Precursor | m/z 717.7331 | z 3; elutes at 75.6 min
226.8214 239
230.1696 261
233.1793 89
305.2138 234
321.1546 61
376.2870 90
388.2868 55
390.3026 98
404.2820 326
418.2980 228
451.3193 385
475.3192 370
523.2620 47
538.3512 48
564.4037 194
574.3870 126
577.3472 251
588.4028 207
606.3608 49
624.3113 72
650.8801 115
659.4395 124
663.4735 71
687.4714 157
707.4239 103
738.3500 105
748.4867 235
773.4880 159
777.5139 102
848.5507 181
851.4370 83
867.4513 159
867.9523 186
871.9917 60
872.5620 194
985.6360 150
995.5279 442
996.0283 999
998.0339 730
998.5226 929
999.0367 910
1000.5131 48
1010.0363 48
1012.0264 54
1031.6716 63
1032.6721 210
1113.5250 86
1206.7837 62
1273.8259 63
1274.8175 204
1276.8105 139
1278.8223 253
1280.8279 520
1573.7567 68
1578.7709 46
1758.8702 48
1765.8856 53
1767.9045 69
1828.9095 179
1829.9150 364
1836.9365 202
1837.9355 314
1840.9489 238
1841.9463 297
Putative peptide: (tmtpro)-LGMK(tmtpro)DFLNTNAYR
How sure: 99%
Lower-ranked matches: -
PTMs: a TMTpro tag on the N-terminus and a TMTpro tag on K4
Explained intensity: 17%
Backbone bonds with an ion: 10 of 12
Protein: Alginate export domain-containing protein (Bd3348, Q6MI29)
Measured neutral mass: 2150.177 Da
Annotated peaks:
226.8214 239 ?
230.1696 261 ?
233.1793 89 ?
305.2138 234 cleaved tag
321.1546 61 y2-NH3
376.2870 90 ?
388.2868 55 ?
390.3026 98 a1
404.2820 326 ?
418.2980 228 b1
451.3193 385 ?
475.3192 370 b2
523.2620 47 y4
538.3512 48 ?
564.4037 194 ?
574.3870 126 ?
577.3472 251 b5++
588.4028 207 ?
606.3608 49 b3
624.3113 72 y5
650.8801 115 b6++
659.4395 124 ?
663.4735 71 ?
687.4714 157 ?
707.4239 103 b7++
738.3500 105 y6
748.4867 235 ?
773.4880 159 ?
777.5139 102 ?
848.5507 181 ?
851.4370 83 y7
867.4513 159 y12++
867.9523 186 y12++ isotope
871.9917 60 b10++
872.5620 194 ?
985.6360 150 ?
995.5279 442 ?
996.0283 999 ?
998.0339 730 ?
998.5226 929 ?
999.0367 910 ?
1000.5131 48 ?
1010.0363 48 ?
1012.0264 54 ?
1031.6716 63 ?
1032.6721 210 ?
1113.5250 86 y9
1206.7837 62 ?
1273.8259 63 ?
1274.8175 204 ?
1276.8105 139 ?
1278.8223 253 ?
1280.8279 520 ?
1573.7567 68 ?
1578.7709 46 ?
1758.8702 48 ?
1765.8856 53 ?
1767.9045 69 ?
1828.9095 179 ?
1829.9150 364 ?
1836.9365 202 ?
1837.9355 314 ?
1840.9489 238 ?
1841.9463 297 ?
Likely also present: (tmtpro)-VAVLPLSK(tmtpro) [z=2] - y1 451.32, y2 538.35, b3 574.39, b4 687.47, y4 748.49, y7 1031.67

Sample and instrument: In terms of species, the sample is from Bdellovibrio bacteriovorus HD100. The sample: strain: HD100 and K-12 MG1655; material: cell pellet; genotype: wild type; medium: Ca/HEPES buffer. The protease used was trypsin. Tandem mass spectra were obtained on Orbitrap Fusion Lumos.